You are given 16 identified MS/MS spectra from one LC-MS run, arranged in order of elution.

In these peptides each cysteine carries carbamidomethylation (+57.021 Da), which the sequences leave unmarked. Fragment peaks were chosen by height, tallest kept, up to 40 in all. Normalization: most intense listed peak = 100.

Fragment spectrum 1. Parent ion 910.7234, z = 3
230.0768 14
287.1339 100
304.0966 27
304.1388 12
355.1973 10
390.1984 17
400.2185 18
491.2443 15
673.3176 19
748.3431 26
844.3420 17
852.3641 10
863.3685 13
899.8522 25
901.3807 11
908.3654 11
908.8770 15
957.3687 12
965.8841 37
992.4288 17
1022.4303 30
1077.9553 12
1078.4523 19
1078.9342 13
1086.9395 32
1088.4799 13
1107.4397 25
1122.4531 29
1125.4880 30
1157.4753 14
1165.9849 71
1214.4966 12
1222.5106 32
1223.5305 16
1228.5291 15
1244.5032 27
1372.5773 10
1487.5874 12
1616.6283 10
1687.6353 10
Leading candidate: TGQLSAELDQAEDQHDEDEQTNEK
Probability: 0.99
Chemical formula: C108H168N32O51
Error: -1.9 ppm
Share of listed intensity explained: 75%
What each peak is: b3 (287.1339), y3 (390.1984), b4 (400.2185), y4 (491.2443), y6 (748.3431), y14 2+ (844.3420), y7 (863.3685), y15-NH3 2+ (899.8522), y15 2+ (908.3654), y16-NH3 2+ (957.3687), y16 2+ (965.8841), y8 (992.4288), y17 2+ (1022.4303), y18-H2O 2+ (1077.9553), y18-H2O 2+ isotope (1078.4523), y18 2+ (1086.9395), y9 (1107.4397), y19 2+ (1122.4531), y20-NH3 2+ (1157.4753), y20 2+ (1165.9849), y21 2+ (1222.5106), y10 (1244.5032), y11 (1372.5773), y12 (1487.5874), y13 (1616.6283), y14 (1687.6353)

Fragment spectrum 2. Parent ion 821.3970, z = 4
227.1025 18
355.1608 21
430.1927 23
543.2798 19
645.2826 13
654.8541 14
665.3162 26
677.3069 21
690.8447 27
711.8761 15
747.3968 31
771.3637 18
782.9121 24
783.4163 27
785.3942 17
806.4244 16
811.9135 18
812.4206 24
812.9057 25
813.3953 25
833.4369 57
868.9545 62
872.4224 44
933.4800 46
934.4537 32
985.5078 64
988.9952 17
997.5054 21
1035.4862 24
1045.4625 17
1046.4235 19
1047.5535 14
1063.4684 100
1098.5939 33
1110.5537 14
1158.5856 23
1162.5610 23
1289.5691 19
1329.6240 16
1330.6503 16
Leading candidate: EIQREDYEPEQEATAANPGDLLQEQRPR
Probability: 0.90
Chemical formula: C137H216N42O52
Error: +1.2 ppm
Share of listed intensity explained: 51%
Protein: Uncharacterized protein (pdam_00011478, A0A3M6TUQ3)
What each peak is: internal EP (227.1025), internal PEQ (355.1608), internal QEAT (430.1927), b10 2+ (645.2826), y11 2+ (654.8541), y12 2+ (711.8761), y13 2+ (747.3968), b6 (771.3637), y14 2+ (782.9121), y14 2+ isotope (783.4163), y15 2+ (833.4369), y16 2+ (868.9545), y17 2+ (933.4800), y18-NH3 2+ (988.9952), y18 2+ (997.5054), b8-H2O (1045.4625), b8 (1063.4684), y20 2+ (1110.5537), b10 (1289.5691)

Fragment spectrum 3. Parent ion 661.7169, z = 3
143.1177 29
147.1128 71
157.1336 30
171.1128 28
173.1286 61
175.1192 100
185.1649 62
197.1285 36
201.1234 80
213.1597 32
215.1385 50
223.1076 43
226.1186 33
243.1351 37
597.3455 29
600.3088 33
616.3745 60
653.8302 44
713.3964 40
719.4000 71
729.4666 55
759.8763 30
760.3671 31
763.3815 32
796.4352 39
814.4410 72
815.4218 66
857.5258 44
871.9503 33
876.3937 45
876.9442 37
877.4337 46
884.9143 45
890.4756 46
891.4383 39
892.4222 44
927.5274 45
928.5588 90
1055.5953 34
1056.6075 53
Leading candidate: LRSENITLQAQIEALKR
Probability: 0.99
Chemical formula: C85H151N27O27
Error: +0.8 ppm
Share of listed intensity explained: 35%
What each peak is: y1 (175.1192), b5 (600.3088), y5 (616.3745), b6 (713.3964), y6 (729.4666), b7-H2O (796.4352), b7 (814.4410), y7 (857.5258), b8 (927.5274), y8 (928.5588), b9 (1055.5953), y9 (1056.6075)

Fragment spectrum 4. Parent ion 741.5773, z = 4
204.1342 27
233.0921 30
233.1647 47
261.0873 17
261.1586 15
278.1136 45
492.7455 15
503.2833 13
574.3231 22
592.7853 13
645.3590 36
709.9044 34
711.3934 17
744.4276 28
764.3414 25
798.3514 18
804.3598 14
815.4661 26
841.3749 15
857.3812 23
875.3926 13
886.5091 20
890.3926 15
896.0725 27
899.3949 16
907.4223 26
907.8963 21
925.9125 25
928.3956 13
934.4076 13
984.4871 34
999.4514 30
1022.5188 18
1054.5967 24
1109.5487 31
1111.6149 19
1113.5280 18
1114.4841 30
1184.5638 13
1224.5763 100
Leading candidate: YNFEQFHFHWGGNDAEGSEHRVDGK
Probability: 0.90
Chemical formula: C132H175N39O41
Error: -0.2 ppm
Share of listed intensity explained: 33%
What each peak is: y2 (204.1342), b2-NH3 (261.0873), b2 (278.1136), y9 2+ (492.7455), y11 2+ (592.7853), y6 (711.3934), y15 2+ (764.3414), y16 2+ (857.3812), y23 3+ (896.0725), y17 2+ (925.9125), y9 (984.4871), y18 2+ (999.4514), y10 (1113.5280), y11 (1184.5638)

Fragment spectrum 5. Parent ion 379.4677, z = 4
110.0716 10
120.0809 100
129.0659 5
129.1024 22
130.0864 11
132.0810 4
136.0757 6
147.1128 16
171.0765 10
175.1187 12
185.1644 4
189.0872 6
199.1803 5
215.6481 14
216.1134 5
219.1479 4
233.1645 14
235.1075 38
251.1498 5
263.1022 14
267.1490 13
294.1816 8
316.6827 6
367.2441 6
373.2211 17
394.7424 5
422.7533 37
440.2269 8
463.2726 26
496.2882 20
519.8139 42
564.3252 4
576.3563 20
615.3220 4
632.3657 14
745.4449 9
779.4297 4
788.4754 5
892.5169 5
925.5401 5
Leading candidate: TDFILHRPQLFK
Probability: 0.99
Chemical formula: C72H111N19O17
Error: +0.8 ppm
Share of listed intensity explained: 59%
What each peak is: imm(H) (110.0716), imm(F) (120.0809), y1-H2O (129.1024), y1-NH3 (130.0864), y1 (147.1128), a2 (189.0872), internal DF-CO (235.1075), internal LH (251.1498), internal DF (263.1022), y2 (294.1816), y6 2+ (394.7424), y7 2+ (463.2726), y8 2+ (519.8139), y9 2+ (576.3563), y6 (788.4754), y7 (925.5401)

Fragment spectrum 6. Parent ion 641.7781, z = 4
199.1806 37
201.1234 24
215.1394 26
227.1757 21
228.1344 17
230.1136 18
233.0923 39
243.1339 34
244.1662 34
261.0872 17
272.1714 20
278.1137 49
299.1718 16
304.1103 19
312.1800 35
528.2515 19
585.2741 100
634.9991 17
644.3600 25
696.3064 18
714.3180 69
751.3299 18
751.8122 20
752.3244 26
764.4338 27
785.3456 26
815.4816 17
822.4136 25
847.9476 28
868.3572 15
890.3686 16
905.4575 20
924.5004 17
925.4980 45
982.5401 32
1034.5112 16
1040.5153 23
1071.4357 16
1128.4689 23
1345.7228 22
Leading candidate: YNFEQFHFHWGGNDAEGSEHR
Probability: 0.90
Chemical formula: C115H146N34O35
Error: +5.6 ppm
Share of listed intensity explained: 36%
What each peak is: b2-NH3 (261.0872), b2 (278.1137), y2 (312.1800), y4 (528.2515), y5 (585.2741), y6-H2O (696.3064), y6 (714.3180), y7 (785.3456), b14 2+ (890.3686), y10 (1071.4357), y11 (1128.4689)

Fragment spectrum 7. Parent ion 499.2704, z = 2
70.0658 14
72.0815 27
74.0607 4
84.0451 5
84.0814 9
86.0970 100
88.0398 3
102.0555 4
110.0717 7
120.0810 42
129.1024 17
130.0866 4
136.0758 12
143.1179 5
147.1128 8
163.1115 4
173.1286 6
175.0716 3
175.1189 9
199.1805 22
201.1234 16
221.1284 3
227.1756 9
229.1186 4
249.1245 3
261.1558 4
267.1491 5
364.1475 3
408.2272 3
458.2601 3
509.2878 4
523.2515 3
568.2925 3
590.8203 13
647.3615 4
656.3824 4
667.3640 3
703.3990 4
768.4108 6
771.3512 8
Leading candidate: ILTFDFNK
Probability: 0.99
Chemical formula: C48H72N10O13
Error: -1.8 ppm
Share of listed intensity explained: 58%
What each peak is: imm(T) (74.0607), imm(K-NH3) (84.0814), imm(L/I) (86.0970), imm(D) (88.0398), imm(F) (120.0810), y1-H2O (129.1024), y1-NH3 (130.0866), y1 (147.1128), a2 (199.1805), internal TF-CO (221.1284), b2 (227.1756), internal TF (249.1245), y2 (261.1558), internal TFD (364.1475), y3 (408.2272), y4 (523.2515)

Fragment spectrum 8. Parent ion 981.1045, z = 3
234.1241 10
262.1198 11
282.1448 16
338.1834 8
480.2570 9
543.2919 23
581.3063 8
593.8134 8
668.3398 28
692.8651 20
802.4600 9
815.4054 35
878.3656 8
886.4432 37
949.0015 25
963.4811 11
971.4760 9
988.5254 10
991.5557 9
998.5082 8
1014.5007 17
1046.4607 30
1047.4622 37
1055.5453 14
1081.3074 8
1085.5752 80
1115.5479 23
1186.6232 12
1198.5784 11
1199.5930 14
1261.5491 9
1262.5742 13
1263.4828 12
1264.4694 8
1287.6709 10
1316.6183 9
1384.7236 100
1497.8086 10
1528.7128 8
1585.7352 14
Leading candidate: CTDNGDGSCNISYLPTTPGEYTIHIR
Probability: 0.90
Chemical formula: C123H189N35O45S2
Error: -3.4 ppm
Share of listed intensity explained: 38%
What each peak is: y9 2+ (543.2919), y10 2+ (593.8134), y12 2+ (692.8651), y6 (802.4600), y8 (988.5254), y9 (1085.5752), y10 (1186.6232), y11 (1287.6709), y12 (1384.7236), y13 (1497.8086)
Further peaks fit a co-eluting peptide: GTNYFEGYSEDVNAQM[+15.9949]TQAFSTAAYR [z=3] - y2 (338.1834), y4 (480.2570), y5 (581.3063), y6 (668.3398), y7 (815.4054), y8 (886.4432), y9 (1014.5007), y10 (1115.5479), b11 (1263.4828)

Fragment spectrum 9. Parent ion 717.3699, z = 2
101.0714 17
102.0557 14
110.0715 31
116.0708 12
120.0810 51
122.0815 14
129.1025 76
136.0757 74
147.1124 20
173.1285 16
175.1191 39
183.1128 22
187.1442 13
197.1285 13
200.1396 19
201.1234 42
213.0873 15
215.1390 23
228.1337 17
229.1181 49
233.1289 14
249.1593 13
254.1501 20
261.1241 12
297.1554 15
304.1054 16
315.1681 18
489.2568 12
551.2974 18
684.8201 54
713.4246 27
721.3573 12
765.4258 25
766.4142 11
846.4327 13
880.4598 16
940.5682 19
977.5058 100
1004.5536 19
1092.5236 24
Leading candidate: LDIDPDTITFQR
Probability: 0.99
Chemical formula: C63H100N16O22
Error: +3.8 ppm
Share of listed intensity explained: 38%
What each peak is: imm(Q) (101.0714), imm(F) (120.0810), y1 (175.1191), a2 (201.1234), b2 (229.1181), y8 2+ (489.2568), y4 (551.2974), y6 (765.4258), y7 (880.4598), y8 (977.5058), y9 (1092.5236)

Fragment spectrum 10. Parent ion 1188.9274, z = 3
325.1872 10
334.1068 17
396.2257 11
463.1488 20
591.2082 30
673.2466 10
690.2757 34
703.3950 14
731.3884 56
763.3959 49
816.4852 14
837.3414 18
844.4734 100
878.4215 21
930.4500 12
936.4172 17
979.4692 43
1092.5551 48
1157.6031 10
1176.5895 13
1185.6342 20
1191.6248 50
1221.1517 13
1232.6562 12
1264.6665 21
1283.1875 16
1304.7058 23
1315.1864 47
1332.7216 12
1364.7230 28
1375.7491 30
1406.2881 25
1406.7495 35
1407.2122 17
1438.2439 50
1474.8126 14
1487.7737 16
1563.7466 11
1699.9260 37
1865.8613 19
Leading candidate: M[+15.9949]ADEQVFVTSAGM[+15.9949]RPNVPQVAIVITDGQQTTTK
Probability: 0.99
Chemical formula: C151H250N42O53S2
Error: +0.1 ppm
Share of listed intensity explained: 70%
What each peak is: internal VPQ (325.1872), b3 (334.1068), internal PQVA (396.2257), b4 (463.1488), b5 (591.2082), b6-NH3 (673.2466), b6 (690.2757), y7 (763.3959), b7 (837.3414), y8 (878.4215), b8 (936.4172), y9 (979.4692), y10 (1092.5551), y22 2+ (1185.6342), y11 (1191.6248), y23 2+ (1221.1517), y24-CH4SO 2+ (1232.6562), y24 2+ (1264.6665), y25-CH4SO 2+ (1283.1875), y12 (1304.7058), y25 2+ (1315.1864), y26-CH4SO 2+ (1332.7216), y26 2+ (1364.7230), y13 (1375.7491), y27 2+ (1438.2439), y14 (1474.8126), y28 2+ (1487.7737), y16 (1699.9260), b17 (1865.8613)

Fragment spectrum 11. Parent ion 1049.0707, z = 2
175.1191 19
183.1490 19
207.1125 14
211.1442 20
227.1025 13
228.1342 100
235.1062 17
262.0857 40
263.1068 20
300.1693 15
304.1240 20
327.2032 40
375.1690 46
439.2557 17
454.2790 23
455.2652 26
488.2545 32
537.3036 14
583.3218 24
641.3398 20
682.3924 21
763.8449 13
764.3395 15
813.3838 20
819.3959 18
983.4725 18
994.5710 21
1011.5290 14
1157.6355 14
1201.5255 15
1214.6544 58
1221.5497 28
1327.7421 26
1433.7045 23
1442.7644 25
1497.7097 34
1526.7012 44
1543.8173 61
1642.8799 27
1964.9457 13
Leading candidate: LNVQVTDLGYAQIVEHLGK
Probability: 0.99
Chemical formula: C94H153N25O29
Error: +0.1 ppm
Share of listed intensity explained: 49%
What each peak is: internal YA-CO (207.1125), b2 (228.1342), internal YA (235.1062), b3 (327.2032), y4 (454.2790), b4 (455.2652), b5-NH3 (537.3036), y5 (583.3218), y6 (682.3924), y9 (994.5710), y10 (1157.6355), y11 (1214.6544), y12 (1327.7421), y13 (1442.7644), y14 (1543.8173), y15 (1642.8799)

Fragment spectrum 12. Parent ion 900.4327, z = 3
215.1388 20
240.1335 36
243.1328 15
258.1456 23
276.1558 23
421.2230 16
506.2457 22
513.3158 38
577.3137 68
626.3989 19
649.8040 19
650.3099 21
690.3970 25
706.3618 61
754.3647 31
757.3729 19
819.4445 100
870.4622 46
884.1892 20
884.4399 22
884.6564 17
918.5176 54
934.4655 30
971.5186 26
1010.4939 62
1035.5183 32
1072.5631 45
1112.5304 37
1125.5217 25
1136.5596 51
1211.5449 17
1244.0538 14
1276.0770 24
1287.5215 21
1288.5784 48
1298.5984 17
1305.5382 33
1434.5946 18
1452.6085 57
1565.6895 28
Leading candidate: HVQFQGGPFNWIYDPYYAQGSPK
Probability: 0.90
Chemical formula: C129H171N31O34
Error: +5.8 ppm
Share of listed intensity explained: 25%
What each peak is: b11 2+ (649.8040), b11 2+ isotope (650.3099), b12 2+ (706.3618), b7 (754.3647), y9 (1010.4939), b10 (1112.5304), y10 (1125.5217), y11 (1288.5784), b11 (1298.5984)
Further peaks fit a co-eluting peptide: EAFELFDHDGSGFITTDEIGVVM[+15.9949]R [z=3] - y3 (421.2230), y5 (577.3137), y6 (690.3970), y7 (819.4445), y8 (934.4655), y9 (1035.5183), y10 (1136.5596), b12 (1305.5382), b13 (1452.6085), b14 (1565.6895)

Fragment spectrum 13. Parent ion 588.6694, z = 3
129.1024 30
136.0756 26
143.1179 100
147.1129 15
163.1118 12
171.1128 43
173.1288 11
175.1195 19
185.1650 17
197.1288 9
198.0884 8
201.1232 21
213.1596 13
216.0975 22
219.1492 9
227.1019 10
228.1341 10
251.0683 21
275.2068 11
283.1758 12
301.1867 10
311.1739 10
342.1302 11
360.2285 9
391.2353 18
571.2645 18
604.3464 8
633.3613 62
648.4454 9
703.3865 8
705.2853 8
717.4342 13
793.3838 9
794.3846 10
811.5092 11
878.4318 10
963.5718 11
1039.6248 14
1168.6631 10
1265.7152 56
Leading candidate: GLAGSLPEDLYFLIKK
Probability: 0.99
Chemical formula: C84H134N18O23
Error: -0.3 ppm
Share of listed intensity explained: 64%
What each peak is: y1-H2O (129.1024), imm(Y) (136.0756), a2 (143.1179), y1 (147.1129), b2 (171.1128), internal SL-CO (173.1288), internal AGS-H2O (198.0884), internal SL (201.1232), internal AGS (216.0975), internal PE (227.1019), y2 (275.2068), internal PED (342.1302), y10 2+ (633.3613), y5 (648.4454), y6 (811.5092), y8 (1039.6248), y9 (1168.6631), y10 (1265.7152)

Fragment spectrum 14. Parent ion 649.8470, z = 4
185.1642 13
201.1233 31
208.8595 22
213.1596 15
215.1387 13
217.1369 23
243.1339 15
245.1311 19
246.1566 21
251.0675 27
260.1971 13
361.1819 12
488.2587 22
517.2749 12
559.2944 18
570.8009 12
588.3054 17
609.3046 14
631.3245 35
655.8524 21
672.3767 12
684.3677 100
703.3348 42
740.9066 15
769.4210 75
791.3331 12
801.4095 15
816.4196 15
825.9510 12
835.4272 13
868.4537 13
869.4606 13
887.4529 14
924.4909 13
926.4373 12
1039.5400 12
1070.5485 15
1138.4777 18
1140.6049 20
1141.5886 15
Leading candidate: IMVLEQDVTSLKEEITHLLNDR
Probability: 0.90
Chemical formula: C112H190N30O38S
Error: +0.4 ppm
Share of listed intensity explained: 27%
Protein: Uncharacterized protein (pdam_00001019, A0A3M6T656)
What each peak is: a2 (217.1369), b2 (245.1311), y4 (517.2749), y11 2+ (684.3677), y12 2+ (740.9066), y14-H2O 2+ (825.9510), y7 (868.4537), y7 isotope (869.4606), y18 2+ (1070.5485)

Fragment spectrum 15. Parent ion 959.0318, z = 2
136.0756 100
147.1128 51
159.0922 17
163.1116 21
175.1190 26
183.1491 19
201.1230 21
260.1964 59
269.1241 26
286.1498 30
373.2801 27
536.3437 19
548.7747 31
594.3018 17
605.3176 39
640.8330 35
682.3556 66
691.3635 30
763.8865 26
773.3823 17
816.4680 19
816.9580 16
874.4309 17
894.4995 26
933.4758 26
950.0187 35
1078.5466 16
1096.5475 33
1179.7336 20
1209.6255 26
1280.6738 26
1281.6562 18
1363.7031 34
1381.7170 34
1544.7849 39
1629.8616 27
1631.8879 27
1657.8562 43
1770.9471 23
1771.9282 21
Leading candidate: ERPPNPIEYLATYLLK
Probability: 0.99
Chemical formula: C90H141N21O25
Error: +4.3 ppm
Share of listed intensity explained: 82%
What each peak is: imm(Y) (136.0756), y1 (147.1128), y2 (260.1964), b2-NH3 (269.1241), b2 (286.1498), y3 (373.2801), y4 (536.3437), b9 2+ (548.7747), b5 (594.3018), b10 2+ (605.3176), b11 2+ (640.8330), b12-H2O 2+ (682.3556), b6 (691.3635), b13-H2O 2+ (763.8865), y14 2+ (816.4680), y15 2+ (894.4995), b8 (933.4758), prec-H2O 2+ (950.0187), b9-H2O (1078.5466), b9 (1096.5475), b10 (1209.6255), b11 (1280.6738), b12-H2O (1363.7031), b12 (1381.7170), b13 (1544.7849), a14 (1629.8616), y14 (1631.8879), b14 (1657.8562), b15 (1770.9471)

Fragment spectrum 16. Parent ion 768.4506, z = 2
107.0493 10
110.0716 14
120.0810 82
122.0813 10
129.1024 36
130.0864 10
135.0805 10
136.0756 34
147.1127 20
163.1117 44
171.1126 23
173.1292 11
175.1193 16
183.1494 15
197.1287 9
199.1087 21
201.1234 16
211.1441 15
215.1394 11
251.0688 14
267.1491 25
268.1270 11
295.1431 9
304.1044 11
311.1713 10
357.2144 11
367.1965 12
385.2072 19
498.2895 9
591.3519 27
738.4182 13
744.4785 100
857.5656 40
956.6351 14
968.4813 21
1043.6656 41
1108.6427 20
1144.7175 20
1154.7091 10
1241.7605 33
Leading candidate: FFPTSVLPIVIFR
Probability: 0.99
Chemical formula: C78H118N16O16
Error: -2.9 ppm
Share of listed intensity explained: 54%
What each peak is: imm(F) (120.0810), internal PT-CO (171.1126), y1 (175.1193), internal LP-CO (183.1494), internal PT (199.1087), internal LP (211.1441), a2 (267.1491), b2 (295.1431), internal PTSV (385.2072), y6 (744.4785), y7 (857.5656), y8 (956.6351), y9 (1043.6656), y10 (1144.7175), y11 (1241.7605)

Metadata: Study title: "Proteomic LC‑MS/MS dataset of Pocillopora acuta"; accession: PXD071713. The biological source of the sample is Pocillopora acuta. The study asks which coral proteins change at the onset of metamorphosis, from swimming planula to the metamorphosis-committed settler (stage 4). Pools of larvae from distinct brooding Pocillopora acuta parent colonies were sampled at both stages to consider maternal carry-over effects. Experimental condition: material: whole larvae (pool of 10); time: stage 4 settler. Peptides were generated by digestion with trypsin. Data were collected with HCD fragmentation on Q Exactive HF.